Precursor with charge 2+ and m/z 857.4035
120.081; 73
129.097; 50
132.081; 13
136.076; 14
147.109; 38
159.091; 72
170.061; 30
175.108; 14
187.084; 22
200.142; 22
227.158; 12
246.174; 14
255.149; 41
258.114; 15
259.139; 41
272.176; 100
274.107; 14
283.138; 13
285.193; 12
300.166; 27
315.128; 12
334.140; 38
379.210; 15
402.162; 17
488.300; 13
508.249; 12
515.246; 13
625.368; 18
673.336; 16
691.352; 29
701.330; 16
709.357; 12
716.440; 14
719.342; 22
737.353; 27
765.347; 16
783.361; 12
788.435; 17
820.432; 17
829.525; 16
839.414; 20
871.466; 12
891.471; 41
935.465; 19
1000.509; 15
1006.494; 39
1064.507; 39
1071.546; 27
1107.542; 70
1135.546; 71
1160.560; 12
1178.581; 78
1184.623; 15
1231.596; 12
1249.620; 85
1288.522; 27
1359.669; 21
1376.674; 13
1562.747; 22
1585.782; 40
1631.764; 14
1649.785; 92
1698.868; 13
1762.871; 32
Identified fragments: 120.081 = Imm-F; 315.128 = int DAQ; 334.140 = b3; 379.210 = y3; 508.249 = y4; 820.432 = y7; 891.471 = y8; 1006.494 = y9; 1107.542 = y10; 1160.560 = y11-H2O; 1178.581 = y11; 1231.596 = y12-H2O; 1249.620 = y12
Best candidate: ADFMAATDAQALEGFR
Estimated confidence: highly likely
Other contenders: nothing close
Modifications: none
Bonds covered: 9 of 15
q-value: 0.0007
Measured neutral mass: 1712.792 Da

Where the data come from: The sample was digested using trypsin.